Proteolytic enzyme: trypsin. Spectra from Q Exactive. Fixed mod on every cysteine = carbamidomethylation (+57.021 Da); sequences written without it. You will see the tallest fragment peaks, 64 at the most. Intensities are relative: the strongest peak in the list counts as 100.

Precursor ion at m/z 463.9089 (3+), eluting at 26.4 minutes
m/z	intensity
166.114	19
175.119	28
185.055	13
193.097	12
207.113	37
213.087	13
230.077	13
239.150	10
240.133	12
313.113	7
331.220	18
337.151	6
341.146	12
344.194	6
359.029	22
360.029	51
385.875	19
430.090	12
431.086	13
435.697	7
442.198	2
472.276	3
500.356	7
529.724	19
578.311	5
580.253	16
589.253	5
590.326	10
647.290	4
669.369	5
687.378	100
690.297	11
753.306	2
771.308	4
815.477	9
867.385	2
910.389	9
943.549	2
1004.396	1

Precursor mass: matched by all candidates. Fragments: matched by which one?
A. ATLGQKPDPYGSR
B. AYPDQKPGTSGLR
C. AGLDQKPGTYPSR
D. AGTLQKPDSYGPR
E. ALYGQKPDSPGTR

Candidate B: AYPDQKPGTSGLR.

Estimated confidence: 99%
Marked peaks: {"y1": 175.12, "a2": 207.11, "PDQ internal": 341.15, "y7(2+)": 344.19, "y11(3+)": 385.88, "y9(2+)": 472.28, "y11(2+)": 578.31, "y6": 590.33, "y7-18": 669.37, "y7": 687.38, "y8": 815.48, "y9": 943.55}